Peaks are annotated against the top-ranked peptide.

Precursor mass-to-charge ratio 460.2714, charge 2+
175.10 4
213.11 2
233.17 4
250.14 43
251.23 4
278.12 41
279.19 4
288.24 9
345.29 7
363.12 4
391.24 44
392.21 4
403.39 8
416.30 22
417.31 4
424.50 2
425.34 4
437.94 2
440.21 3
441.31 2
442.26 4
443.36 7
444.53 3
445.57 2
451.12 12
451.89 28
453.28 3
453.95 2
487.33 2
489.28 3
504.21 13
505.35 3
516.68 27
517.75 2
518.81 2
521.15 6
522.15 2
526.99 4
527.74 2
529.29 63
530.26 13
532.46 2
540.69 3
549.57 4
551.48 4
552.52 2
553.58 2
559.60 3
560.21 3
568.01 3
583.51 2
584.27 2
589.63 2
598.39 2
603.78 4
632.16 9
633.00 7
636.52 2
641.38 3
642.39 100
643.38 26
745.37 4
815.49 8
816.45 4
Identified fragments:
175.10 y1
288.24 y2
416.30 y3
529.29 y4
642.39 y5
403.39 y6^2+
278.12 b2
391.24 b3
504.21 b4
632.16 b5
745.37 b6
250.14 a2
363.12 a3
451.12 parent-18^2+
392.21 b3 isotope
417.31 y3 isotope
505.35 b4 isotope
530.26 y4 isotope
643.38 y5 isotope
Top hit: NYLLQIR
P(correct): 99%
PTMs: none
Chemical formula: C42H70N12O11
Calculated mass: 918.5287 Da
Bonds covered: 6 of 6
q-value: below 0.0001
Precursor neutral mass: 918.528 Da
Residues whose order the peaks leave open: none

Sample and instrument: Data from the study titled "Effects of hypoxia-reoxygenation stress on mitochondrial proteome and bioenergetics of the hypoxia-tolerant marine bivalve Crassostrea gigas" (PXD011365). Organism of origin: Magallana gigas. Recorded for this sample: material: gill mitochondria; extract: phosphoprotein-enriched mitochondrial proteins. Protease used: trypsin. Low-resolution MS/MS; allow 0.5 m/z on fragment masses.